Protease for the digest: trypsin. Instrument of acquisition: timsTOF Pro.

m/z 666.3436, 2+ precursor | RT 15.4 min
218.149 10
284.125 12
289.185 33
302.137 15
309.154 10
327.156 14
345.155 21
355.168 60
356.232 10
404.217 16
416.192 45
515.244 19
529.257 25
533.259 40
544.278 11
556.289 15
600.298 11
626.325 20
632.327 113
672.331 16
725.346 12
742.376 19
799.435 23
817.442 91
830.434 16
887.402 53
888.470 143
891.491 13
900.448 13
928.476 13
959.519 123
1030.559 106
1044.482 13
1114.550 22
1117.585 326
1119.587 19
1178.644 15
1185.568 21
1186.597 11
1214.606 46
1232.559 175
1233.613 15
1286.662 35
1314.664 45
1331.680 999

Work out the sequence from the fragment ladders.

The precursor at m/z 666.3436, charge 2+, has a neutral mass of 1330.673 Da.

The y-ion series, read from the C-terminus, with a start of 19.018 (water plus a proton):
y2 218.149: +199.131 = a gap consistent with A + K
y3 289.185: +71.036 = A
y4 404.217: +115.032 = D
y5 533.259: +129.042 = E
y6 632.327: +99.068 = V
y7 817.442: +185.115 = K(+57.02)
y8 888.470: +71.028 = A
y9 959.519: +71.049 = A
y10 1030.559: +71.040 = A
y11 1117.585: +87.026 = S
From: last y ion; to: whole peptide (MH+); difference: 214.09 = a gap consistent with D + V

b-ion series, N-terminus onward, starting at 1.007 (a proton):
b(n) 302.137: +301.130 = residues not identified by this step
b(n) 515.244: +213.107 = a gap consistent with G + R, or N + V
b(n) 799.435: +284.191 = a gap consistent with K + R
b(n) 928.476: +129.041 = E
b(n) 1114.550: +186.074 = a gap consistent with W, or A + D, or E + G
b(n) 1185.568: +71.018 = A
From: last b ion; to: whole peptide (MH+ - H2O); difference: 128.10 = K

So far the sequence reads [214.09 Da]SAAAK(+57.02)VEDAAK, with masses in place of the unread parts.

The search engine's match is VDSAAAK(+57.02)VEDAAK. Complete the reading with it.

Gap 214.09 -> VD (214.095)
Peptide mass: 1330.673 Da (calculated).

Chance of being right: 0.90
Fragment assignments: 218.149 y2, 284.125 b3-H2O, 289.185 y3, 302.137 b3, 355.168 b4-H2O, 356.232 internal-AK(+57.02)V, 404.217 y4, 515.244 b6, 533.259 y5, 632.327 y6, 799.435 b8, 817.442 y7, 888.470 y8, 928.476 b9, 959.519 y9, 1030.559 y10, 1114.550 b11, 1117.585 y11, 1185.568 b12, 1214.606 y12-H2O, 1331.680 precursor